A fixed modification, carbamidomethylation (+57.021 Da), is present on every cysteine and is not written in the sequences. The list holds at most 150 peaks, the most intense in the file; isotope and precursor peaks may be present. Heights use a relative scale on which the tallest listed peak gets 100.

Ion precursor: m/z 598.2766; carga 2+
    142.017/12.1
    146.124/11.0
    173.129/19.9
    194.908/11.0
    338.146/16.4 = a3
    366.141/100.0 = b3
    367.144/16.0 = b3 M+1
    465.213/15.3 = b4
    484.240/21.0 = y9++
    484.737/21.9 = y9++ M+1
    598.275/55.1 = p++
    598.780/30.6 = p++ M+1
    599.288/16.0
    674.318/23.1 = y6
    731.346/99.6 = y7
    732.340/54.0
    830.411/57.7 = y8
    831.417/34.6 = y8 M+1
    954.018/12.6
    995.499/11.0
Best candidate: (+42.01)-GEHVGGNEAQR (90%)
Elemental formula: C47H74N18O19 | Cleavages seen: 4 of 10

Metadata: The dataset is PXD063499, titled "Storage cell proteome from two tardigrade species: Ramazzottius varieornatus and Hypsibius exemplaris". Species listed for the study: Ramazzottius varieornatus and Hypsibius exemplaris. Storage cells from 100 starved adults per replicate isolated in HBSS, filtered (35 µm), processed with iST kit (lysis, trypsin digestion); nanoLC C18 120 min gradient, Orbitrap Exploris 480 with FAIMS (CV -45/-60), DDA HCD. Conditions of this sample: material: storage cells; treatment: starved 48 h. The sample was digested using trypsin. Spectra were recorded on Orbitrap Exploris 480 using HCD fragmentation.